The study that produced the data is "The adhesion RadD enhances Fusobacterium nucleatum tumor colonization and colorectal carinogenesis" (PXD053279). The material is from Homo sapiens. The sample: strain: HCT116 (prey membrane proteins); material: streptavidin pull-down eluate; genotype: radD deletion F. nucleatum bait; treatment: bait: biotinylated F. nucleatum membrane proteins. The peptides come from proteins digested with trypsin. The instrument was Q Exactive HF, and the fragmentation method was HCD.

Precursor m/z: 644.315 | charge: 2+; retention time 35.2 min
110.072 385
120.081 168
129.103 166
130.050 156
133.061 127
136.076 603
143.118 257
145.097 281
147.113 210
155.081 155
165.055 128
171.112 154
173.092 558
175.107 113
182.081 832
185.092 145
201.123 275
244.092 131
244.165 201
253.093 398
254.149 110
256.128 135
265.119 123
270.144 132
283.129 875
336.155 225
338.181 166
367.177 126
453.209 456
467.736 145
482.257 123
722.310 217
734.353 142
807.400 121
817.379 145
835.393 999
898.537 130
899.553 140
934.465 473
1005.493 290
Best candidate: SLHDPDGLVATY - secure, 99%
Calculated mass: 1286.6143 Da
Organism: Homo sapiens
Precursor neutral mass: 1286.615 Da
Peptide ends: one end was not made by the enzyme
Stretches of unproven order: S1-L2, P5-G7
Labelled peaks: imm H at 110.072 | imm Y at 136.076 | int GL-CO at 143.118 | int AT-CO at 145.097 | int AT-H2O at 155.081 | int GL at 171.112 | int AT at 173.092 | y1 at 182.081 | b2 at 201.123 | int HD at 253.093 | y2-H2O at 265.119 | y2 at 283.129 | y3-H2O at 336.155 | b3 at 338.181 | b4 at 453.209 | b9 2+ at 467.736 | b7 at 722.310 | a8 at 807.400 | b8-H2O at 817.379 | b8 at 835.393 | b9 at 934.465 | b10 at 1005.493